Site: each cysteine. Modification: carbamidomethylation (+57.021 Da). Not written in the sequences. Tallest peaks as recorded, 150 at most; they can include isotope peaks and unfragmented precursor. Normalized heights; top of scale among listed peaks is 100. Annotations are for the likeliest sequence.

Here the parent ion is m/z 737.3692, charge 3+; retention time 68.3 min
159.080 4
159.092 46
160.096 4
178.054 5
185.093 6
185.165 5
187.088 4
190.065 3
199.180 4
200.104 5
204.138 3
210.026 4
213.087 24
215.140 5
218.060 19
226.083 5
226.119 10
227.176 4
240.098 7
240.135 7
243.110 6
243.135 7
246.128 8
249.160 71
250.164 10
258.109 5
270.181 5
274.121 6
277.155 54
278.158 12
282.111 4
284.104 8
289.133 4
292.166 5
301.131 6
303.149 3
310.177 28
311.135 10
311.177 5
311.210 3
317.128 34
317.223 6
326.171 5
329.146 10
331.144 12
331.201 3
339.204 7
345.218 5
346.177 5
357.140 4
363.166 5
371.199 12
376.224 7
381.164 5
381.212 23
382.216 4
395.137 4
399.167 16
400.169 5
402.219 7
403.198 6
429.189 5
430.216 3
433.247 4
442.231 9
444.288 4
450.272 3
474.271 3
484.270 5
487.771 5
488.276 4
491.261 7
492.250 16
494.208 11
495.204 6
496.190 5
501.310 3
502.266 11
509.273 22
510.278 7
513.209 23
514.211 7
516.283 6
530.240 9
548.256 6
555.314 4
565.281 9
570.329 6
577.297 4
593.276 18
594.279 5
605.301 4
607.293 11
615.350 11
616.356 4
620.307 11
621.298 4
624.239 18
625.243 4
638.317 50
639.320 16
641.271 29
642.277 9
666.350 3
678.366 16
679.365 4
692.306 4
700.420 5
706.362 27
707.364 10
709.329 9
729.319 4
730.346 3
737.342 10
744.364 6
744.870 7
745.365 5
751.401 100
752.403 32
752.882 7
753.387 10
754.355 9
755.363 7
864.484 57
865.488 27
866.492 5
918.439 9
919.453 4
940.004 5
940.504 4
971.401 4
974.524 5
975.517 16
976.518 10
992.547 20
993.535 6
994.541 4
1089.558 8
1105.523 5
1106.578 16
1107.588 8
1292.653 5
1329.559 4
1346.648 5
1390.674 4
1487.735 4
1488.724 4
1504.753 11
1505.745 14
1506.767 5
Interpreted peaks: 159.092 = Imm-W | 160.096 = Imm-W M+1 | 185.093 = int. PD-CO | 190.065 = int. GC-CO | 199.180 = int. LL-CO | 200.104 = int. QA | 213.087 = int. PD | 215.140 = int. LE-CO | 218.060 = int. GC | 227.176 = int. LL | 240.098 = int. EQ-H2O | 243.110 = int. NQ | 243.135 = int. LE | 246.128 = int. CI-CO | 249.160 = a2 | 250.164 = a2 M+1 | 258.109 = int. EQ | 270.181 = int. LVG | 274.121 = int. CI | 277.155 = b2 | 278.158 = b2 M+1 | 292.166 = y2-H2O | 301.131 = int. WN | 310.177 = y2 | 311.135 = int. EQA-H2O | 311.177 = y2 M+1 | 317.128 = int. VGC | 326.171 = int. IPD | 329.146 = int. EQA | 331.144 = int. GCI | 363.166 = int. QAY | 376.224 = b3 | 381.212 = y3 | 382.216 = y3 M+1 | 399.167 = int. PDW | 400.169 = int. PDW M+1 | 429.189 = int. WNQ | 430.216 = int. LVGC | 433.247 = b4 | 442.231 = int. LEQA | 487.771 = y8-H2O++ | 488.276 = y8-H2O++ M+1 | 491.261 = y4-H2O | 492.250 = y4-NH3 | 509.273 = y4 | 510.278 = y4 M+1 | 513.209 = int. PDWN | 514.211 = int. PDWN M+1 | 565.281 = a5 | 593.276 = b5 | 594.279 = b5 M+1 | 620.307 = y5-H2O | 621.298 = y5-NH3 | 638.317 = y5 | 639.320 = y5 M+1 | 641.271 = int. PDWNQ | 642.277 = int. PDWNQ M+1 | 678.366 = a6 | 679.365 = a6 M+1 | 706.362 = b6 | 707.364 = b6 M+1 | 744.364 = y12-NH3++ | 744.870 = y12-NH3++ M+1 | 745.365 = y12-NH3++ M+2 | 751.401 = y6 | 752.403 = y6 M+1 | 752.882 = y12++ | 753.387 = y12++ M+1 | 754.355 = int. PDWNQL | 755.363 = int. PDWNQL M+1 | 864.484 = y7 | 865.488 = y7 M+1 | 866.492 = y7 M+2 | 918.439 = b8 | 974.524 = y8-H2O | 975.517 = y8-NH3 | 976.518 = y8-NH3 M+1 | 992.547 = y8 | 1089.558 = y9-NH3 | 1106.578 = y9 | 1107.588 = y9 M+1 | 1292.653 = y10 | 1390.674 = y11-NH3 | 1487.735 = y12-NH3 | 1504.753 = y12 | 1505.745 = y12 M+1
Candidates:
1) YLVGCIPDWNQLLEQAYK (near certain, 99%)
Modifications: only the fixed ones
Chemical formula: C102H152N24O29S
Theoretical neutral mass: 2209.0878 Da
Cleavages seen: 14 of 17
Precursor neutral mass: 2209.086 Da

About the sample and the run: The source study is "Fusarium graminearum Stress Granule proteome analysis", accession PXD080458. Material from Fusarium graminearum was analysed. Recorded for this sample: extract: stress granule-enriched fraction. Peptides were produced with trypsin as the protease. The mass spectrometer was Q Exactive.